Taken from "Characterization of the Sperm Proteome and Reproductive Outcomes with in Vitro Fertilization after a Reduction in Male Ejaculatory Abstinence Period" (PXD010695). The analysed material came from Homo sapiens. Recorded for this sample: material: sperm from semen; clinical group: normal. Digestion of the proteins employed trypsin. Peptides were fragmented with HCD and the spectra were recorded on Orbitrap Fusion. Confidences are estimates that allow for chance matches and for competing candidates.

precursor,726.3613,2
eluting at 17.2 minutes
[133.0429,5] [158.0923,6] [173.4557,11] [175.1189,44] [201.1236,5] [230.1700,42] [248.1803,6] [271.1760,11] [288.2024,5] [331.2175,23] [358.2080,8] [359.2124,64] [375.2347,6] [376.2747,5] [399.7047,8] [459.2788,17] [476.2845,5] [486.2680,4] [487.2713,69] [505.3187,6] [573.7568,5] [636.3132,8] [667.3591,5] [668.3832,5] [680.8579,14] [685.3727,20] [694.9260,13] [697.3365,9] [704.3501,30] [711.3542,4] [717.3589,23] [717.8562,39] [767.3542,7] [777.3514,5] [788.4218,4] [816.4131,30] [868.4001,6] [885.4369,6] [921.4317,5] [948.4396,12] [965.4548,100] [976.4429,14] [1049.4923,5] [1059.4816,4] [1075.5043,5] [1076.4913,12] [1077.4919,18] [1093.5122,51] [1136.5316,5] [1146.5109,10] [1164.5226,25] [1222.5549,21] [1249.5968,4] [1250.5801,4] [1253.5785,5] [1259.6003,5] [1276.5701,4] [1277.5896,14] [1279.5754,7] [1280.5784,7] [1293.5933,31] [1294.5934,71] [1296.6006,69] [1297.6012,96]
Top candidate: [TMT6plex]-EQPTMC[Carbamidomethyl]TSLR
Reliability: 0.99
Modifications: a TMT 6/10/11-plex tag on the N-terminus and carbamidomethylation on C6
Precursor error: -2.1 ppm
Cleavages seen: 9 of 9
Protein match: Sperm microtubule inner protein 6 (SPMIP6, Q8NCR6)
Residues whose order the peaks leave open: none
Peak labels: 133.0429 imm. C(cam); 158.0923 y1-NH3; 175.1189 y1; 201.1236 internal SL; 230.1700 intact tag; 271.1760 y2-NH3; 288.2024 y2; 331.2175 a1; 358.2080 y3-NH3; 359.2124 b1; 375.2347 y3; 459.2788 a2; 476.2845 y4; 487.2713 b2; 636.3132 y5; 667.3591 b4-H2O; 685.3727 b4; 717.3589 prec-H2O²⁺; 717.8562 prec-NH3²⁺; 767.3542 y6; 788.4218 a5; 816.4131 b5; 868.4001 y7; 965.4548 y8; 976.4429 b6; 1049.4923 a7; 1059.4816 b7-H2O; 1075.5043 y9-H2O; 1076.4913 y9-NH3; 1077.4919 b7; 1093.5122 y9; 1136.5316 a8; 1146.5109 b8-H2O; 1164.5226 b8; 1259.6003 b9-H2O